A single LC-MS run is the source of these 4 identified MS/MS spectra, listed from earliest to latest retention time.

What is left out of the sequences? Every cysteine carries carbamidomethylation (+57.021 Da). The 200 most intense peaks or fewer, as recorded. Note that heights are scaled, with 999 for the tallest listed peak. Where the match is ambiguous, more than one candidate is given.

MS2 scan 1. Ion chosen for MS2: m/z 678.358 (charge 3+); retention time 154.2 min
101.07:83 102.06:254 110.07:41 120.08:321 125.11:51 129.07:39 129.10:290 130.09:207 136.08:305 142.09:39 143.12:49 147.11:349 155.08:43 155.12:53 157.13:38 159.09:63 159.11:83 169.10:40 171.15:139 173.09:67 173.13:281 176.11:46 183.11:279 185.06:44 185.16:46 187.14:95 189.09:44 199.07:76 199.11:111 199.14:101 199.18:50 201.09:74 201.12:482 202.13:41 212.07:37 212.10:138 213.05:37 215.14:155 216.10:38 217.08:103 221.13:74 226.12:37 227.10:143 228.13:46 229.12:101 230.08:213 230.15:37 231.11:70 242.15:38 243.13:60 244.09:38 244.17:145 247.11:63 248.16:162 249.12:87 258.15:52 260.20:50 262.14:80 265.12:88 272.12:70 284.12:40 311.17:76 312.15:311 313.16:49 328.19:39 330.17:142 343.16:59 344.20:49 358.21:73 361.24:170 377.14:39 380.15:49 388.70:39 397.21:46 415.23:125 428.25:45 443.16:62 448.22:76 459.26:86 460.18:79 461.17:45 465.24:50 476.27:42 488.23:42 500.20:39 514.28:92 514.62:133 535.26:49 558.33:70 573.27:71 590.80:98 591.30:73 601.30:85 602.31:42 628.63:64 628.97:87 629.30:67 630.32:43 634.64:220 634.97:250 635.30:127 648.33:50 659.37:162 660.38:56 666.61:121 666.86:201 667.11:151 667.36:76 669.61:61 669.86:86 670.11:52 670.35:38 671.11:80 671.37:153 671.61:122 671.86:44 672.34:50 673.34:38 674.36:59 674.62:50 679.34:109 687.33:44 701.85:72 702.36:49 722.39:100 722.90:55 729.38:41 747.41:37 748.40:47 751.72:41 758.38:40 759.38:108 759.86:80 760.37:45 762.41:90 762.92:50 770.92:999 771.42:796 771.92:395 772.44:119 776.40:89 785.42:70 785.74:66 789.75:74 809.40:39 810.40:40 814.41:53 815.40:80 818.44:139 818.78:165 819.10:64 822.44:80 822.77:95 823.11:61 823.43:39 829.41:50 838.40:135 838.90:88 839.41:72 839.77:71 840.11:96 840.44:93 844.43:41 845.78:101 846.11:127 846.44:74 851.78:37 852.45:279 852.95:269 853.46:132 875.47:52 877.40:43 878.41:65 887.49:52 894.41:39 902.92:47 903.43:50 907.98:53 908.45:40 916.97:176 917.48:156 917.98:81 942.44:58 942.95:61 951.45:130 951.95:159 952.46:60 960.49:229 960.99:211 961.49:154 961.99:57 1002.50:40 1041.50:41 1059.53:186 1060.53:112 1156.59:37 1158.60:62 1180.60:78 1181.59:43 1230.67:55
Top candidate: LSEYPNVEELRNLDLTK
Match probability: 0.99
Modified residues: none
Fragment annotation: immonium E = 102.06, y1-18 = 129.10, y1-17 = 130.09, immonium Y = 136.08, y1 = 147.11, a2 = 173.13, b2-18 = 183.11, b2 = 201.12, b2 isotope = 202.13, y2-18 = 230.15, y2 = 248.16, PNV internal = 311.17, b3-18 = 312.15, b3-18 isotope = 313.16, b3 = 330.17, NVE internal = 343.16, y3 = 361.24, SEY internal = 380.15, y4 = 476.27, y12^2+ = 722.39, y12^2+ isotope = 722.90, y13-17^2+ = 762.41, y13-17^2+ isotope = 762.92, y13^2+ = 770.92, y13^2+ isotope = 771.42, y13^2+ 2nd isotope = 771.92, y14^2+ = 852.45, y14^2+ isotope = 852.95, y14^2+ 2nd isotope = 853.46, y15-17^2+ = 908.45, y15^2+ = 916.97, y15^2+ isotope = 917.48, y15^2+ 2nd isotope = 917.98, y16^2+ = 960.49, y16^2+ isotope = 960.99, y16^2+ 2nd isotope = 961.49, y16^2+ 3rd isotope = 961.99, y10 = 1230.67

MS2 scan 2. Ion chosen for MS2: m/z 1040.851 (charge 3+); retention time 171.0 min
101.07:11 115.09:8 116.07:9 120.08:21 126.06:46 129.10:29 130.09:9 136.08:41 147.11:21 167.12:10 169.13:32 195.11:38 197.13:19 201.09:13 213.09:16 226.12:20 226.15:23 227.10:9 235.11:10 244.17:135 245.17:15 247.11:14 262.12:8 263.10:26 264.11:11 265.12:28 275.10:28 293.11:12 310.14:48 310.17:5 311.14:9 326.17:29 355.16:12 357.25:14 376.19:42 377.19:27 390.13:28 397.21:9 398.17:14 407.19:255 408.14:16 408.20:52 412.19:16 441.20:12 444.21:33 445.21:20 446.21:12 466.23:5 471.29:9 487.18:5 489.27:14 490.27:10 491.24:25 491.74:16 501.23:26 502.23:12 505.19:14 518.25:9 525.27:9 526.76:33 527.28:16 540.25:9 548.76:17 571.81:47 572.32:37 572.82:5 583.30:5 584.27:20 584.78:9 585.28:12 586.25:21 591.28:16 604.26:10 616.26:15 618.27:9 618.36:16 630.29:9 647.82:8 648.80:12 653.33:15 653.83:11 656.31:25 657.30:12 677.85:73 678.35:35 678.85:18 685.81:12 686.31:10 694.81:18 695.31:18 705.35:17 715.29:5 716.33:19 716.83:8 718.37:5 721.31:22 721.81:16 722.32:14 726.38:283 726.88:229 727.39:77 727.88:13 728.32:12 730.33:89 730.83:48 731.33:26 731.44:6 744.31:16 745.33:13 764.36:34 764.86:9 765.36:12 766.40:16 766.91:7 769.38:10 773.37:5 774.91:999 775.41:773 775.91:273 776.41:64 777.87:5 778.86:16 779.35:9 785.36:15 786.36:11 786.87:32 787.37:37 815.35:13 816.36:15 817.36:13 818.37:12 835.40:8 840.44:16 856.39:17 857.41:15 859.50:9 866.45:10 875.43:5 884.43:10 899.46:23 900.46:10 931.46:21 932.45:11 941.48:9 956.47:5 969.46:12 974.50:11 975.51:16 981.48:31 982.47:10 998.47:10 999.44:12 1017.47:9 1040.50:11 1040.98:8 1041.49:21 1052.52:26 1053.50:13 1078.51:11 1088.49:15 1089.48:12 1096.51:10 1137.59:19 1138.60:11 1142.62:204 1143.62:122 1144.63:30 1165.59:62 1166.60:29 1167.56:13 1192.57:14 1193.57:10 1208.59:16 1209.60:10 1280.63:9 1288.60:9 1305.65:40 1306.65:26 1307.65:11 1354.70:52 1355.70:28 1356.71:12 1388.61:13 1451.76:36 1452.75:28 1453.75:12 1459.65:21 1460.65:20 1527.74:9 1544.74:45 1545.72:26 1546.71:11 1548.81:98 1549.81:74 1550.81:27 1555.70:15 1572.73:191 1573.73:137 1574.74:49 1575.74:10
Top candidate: EYDPVEARQGQDAIPPPDPGEQIFNLPK
Match probability: 0.99
Modified residues: none
Fragment annotation: immonium Q = 101.07, immonium F = 120.08, y1-18 = 129.10, y1-17 = 130.09, immonium Y = 136.08, y1 = 147.11, PP-28 internal = 167.12, PV-28 internal = 169.13, PP internal = 195.11, PV internal = 197.13, EA internal = 201.09, DP internal = 213.09, y2-18 = 226.15, y2 = 244.17, y2 isotope = 245.17, FN internal = 262.12, a2 = 265.12, b2-18 = 275.10, b2 = 293.11, PPD internal = 310.14, PPD internal isotope = 311.14, PVE internal = 326.17, y3 = 357.25, b3-18 = 390.13, PVEA internal = 397.21, PPPD internal = 407.19, b3 = 408.14, PPPD internal isotope = 408.20, PGEQ internal = 412.19, DPVE internal = 441.20, y4 = 471.29, b4-18 = 487.18, b4 = 505.19, PGEQI internal = 525.27, y10^2+ = 571.81, y10^2+ isotope = 572.32, y10^2+ 2nd isotope = 572.82, b5-18 = 586.25, b5 = 604.26, y5 = 618.36, y12^2+ = 677.85, y12^2+ isotope = 678.35, y12^2+ 2nd isotope = 678.85, b12^2+ = 694.81, b12^2+ isotope = 695.31, b6-18 = 715.29, b13-18^2+ = 721.31, b13-18^2+ isotope = 721.81, b13-18^2+ 2nd isotope = 722.32, y13^2+ = 726.38, y13^2+ isotope = 726.88, y13^2+ 2nd isotope = 727.39, y13^2+ 3rd isotope = 727.88, b13^2+ = 730.33, b13^2+ isotope = 730.83, b13^2+ 2nd isotope = 731.33, y6 = 731.44, y14-17^2+ = 766.40, y14^2+ = 774.91, y14^2+ isotope = 775.41, y14^2+ 2nd isotope = 775.91, y14^2+ 3rd isotope = 776.41, b14-18^2+ = 777.87, b14^2+ = 786.87, b14^2+ isotope = 787.37, b15^2+ = 835.40, y7 = 859.50, y10 = 1142.62, y10 isotope = 1143.62, y10 2nd isotope = 1144.63, y12 = 1354.70, y12 isotope = 1355.70, y12 2nd isotope = 1356.71, b12 = 1388.61, y13 = 1451.76, y13 isotope = 1452.75, y13 2nd isotope = 1453.75, b13 = 1459.65, b13 isotope = 1460.65, a14 = 1544.74, y14 = 1548.81, y14 isotope = 1549.81, y14 2nd isotope = 1550.81, b14-17 = 1555.70, b14 = 1572.73, b14 isotope = 1573.73, b14 2nd isotope = 1574.74, b14 3rd isotope = 1575.74

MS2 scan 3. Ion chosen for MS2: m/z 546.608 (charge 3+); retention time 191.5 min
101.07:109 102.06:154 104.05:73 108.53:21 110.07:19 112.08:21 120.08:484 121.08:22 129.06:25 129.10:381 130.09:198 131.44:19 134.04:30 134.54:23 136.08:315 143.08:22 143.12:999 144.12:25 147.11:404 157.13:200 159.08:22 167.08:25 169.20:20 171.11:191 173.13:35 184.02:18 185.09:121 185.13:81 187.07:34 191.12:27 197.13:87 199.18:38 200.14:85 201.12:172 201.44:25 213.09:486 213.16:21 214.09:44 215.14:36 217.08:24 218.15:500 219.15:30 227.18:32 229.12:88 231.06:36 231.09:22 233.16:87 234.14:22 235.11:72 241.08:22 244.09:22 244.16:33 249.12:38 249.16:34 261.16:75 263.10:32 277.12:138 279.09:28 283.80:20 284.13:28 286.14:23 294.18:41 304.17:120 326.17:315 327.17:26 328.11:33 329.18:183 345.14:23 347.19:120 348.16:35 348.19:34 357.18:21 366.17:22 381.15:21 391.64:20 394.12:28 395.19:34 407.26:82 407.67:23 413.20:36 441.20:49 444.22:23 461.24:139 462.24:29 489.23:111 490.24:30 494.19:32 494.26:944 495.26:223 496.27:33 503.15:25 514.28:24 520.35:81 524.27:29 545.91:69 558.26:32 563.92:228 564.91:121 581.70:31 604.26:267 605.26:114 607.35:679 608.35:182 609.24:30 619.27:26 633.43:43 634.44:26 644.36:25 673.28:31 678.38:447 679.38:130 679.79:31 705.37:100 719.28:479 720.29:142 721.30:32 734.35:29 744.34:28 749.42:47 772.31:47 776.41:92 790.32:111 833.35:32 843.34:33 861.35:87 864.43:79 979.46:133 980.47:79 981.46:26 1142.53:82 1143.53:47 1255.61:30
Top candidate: GIPDLYDDAAIFEAK
Match probability: 0.99
Modified residues: none
Fragment annotation: immonium E = 102.06, immonium F = 120.08, immonium F isotope = 121.08, y1-18 = 129.10, y1-17 = 130.09, immonium Y = 136.08, AA internal = 143.08, a2 = 143.12, a2 isotope = 144.12, y1 = 147.11, AI-28 internal = 157.13, DA-28 internal = 159.08, b2 = 171.11, PD-28 internal = 185.09, AI internal = 185.13, DA internal = 187.07, y2-18 = 200.14, y2-17 = 201.12, PD internal = 213.09, PD internal isotope = 214.09, y2 = 218.15, DL internal = 229.12, DD internal = 231.06, IF-28 internal = 233.16, FE-28 internal = 249.12, IF internal = 261.16, FE internal = 277.12, YD internal = 279.09, y5^2+ = 304.17, IPD internal = 326.17, IPD internal isotope = 327.17, y3-18 = 329.18, y3 = 347.19, FEA internal = 348.16, y3 isotope = 348.19, YDD internal = 394.12, AIFE internal = 461.24, AIFE internal isotope = 462.24, PDLY internal = 489.23, PDLY internal isotope = 490.24, y4 = 494.26, y4 isotope = 495.26, y4 2nd isotope = 496.27, PDLYD internal = 604.26, PDLYD internal isotope = 605.26, y5 = 607.35, y5 isotope = 608.35, y6 = 678.38, y6 isotope = 679.38, PDLYDD internal = 719.28, y13^2+ = 734.35, y7 = 749.42, y8 = 864.43, y9 = 979.46, y10 = 1142.53, y10 isotope = 1143.53, y11 = 1255.61

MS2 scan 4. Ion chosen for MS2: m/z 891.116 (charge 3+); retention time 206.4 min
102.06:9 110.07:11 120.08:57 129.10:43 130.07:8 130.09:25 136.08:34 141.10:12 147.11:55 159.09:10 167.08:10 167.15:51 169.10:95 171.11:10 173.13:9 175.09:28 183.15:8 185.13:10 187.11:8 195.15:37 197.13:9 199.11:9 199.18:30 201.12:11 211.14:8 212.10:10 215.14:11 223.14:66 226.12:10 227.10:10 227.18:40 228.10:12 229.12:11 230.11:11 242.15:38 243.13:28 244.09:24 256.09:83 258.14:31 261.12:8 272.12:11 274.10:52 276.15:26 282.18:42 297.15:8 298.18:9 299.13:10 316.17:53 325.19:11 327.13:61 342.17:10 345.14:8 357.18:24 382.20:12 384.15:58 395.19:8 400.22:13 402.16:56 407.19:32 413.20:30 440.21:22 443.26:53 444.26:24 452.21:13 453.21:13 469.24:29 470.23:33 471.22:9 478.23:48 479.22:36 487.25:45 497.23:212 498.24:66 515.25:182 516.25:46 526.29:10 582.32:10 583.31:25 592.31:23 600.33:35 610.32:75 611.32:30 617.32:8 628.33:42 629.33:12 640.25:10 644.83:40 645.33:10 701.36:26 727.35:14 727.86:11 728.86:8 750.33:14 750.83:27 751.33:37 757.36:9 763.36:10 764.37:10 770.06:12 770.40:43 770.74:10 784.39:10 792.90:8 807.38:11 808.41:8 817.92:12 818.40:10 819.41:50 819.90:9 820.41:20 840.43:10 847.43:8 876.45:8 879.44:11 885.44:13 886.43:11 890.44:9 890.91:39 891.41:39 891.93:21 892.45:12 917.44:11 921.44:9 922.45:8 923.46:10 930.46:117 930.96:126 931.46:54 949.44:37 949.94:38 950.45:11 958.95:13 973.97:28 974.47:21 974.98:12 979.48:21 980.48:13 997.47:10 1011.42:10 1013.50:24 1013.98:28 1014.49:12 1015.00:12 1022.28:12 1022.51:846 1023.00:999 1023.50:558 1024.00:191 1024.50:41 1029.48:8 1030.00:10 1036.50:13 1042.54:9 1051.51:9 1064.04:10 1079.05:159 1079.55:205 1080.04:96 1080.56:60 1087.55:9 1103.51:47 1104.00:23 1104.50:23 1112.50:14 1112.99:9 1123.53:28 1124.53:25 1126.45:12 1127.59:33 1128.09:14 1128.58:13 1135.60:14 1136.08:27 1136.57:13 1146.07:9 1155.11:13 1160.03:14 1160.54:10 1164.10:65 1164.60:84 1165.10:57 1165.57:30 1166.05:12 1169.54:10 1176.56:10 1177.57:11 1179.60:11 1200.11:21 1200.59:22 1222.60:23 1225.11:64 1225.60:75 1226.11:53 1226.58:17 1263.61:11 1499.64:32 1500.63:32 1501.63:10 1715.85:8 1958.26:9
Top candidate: N(deam)GTAGLIPSPELQEWRVACIAMEK
Match probability: 0.99
Modified residues: deamidation on N1
Fragment annotation: immonium E = 102.06, y1-18 = 129.10, y1-17 = 130.09, y1 = 147.11, immonium W = 159.09, GL internal = 171.11, IP-28 internal = 183.15, IA internal = 185.13, PE-28 internal = 199.11, LI-28 internal = 199.18, IP internal = 211.14, GTA-18 internal = 212.10, EL-28 internal = 215.14, PE internal = 227.10, LI internal = 227.18, GTA internal = 230.11, LQ internal = 242.15, EL internal = 243.13, b3-18 = 256.09, y2-18 = 258.14, b3 = 274.10, y2 = 276.15, IPS internal = 298.18, IAM internal = 316.17, b4-18 = 327.13, b4 = 345.14, b5-18 = 384.15, b5 = 402.16, y3 = 407.19, y4 = 478.23, a6 = 487.25, b6-18 = 497.23, b6-18 isotope = 498.24, b6 = 515.25, b6 isotope = 516.25, b7-18 = 610.32, b7-18 isotope = 611.32, b7 = 628.33, y13-18^2+ = 808.41, parent-17^3+ = 885.44, y15^2+ = 930.46, y15^2+ isotope = 930.96, y15^2+ 2nd isotope = 931.46, y16^2+ = 973.97, y16^2+ isotope = 974.47, y17-18^2+ = 1013.50, y17-17^2+ = 1013.98, y17-17^2+ isotope = 1014.49, y17-17^2+ 2nd isotope = 1015.00, y17^2+ = 1022.51, y17^2+ isotope = 1023.00, y17^2+ 2nd isotope = 1023.50, y17^2+ 3rd isotope = 1024.00, y18^2+ = 1079.05, y18^2+ isotope = 1079.55, y18^2+ 2nd isotope = 1080.04, y19^2+ = 1135.60, y20-18^2+ = 1155.11, y20^2+ = 1164.10, y20^2+ isotope = 1164.60, y20^2+ 2nd isotope = 1165.10

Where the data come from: The sample originates from Homo sapiens. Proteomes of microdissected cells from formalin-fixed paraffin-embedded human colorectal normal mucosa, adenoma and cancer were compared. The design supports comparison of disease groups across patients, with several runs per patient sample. Protease used: trypsin. How were the ions fragmented? By HCD.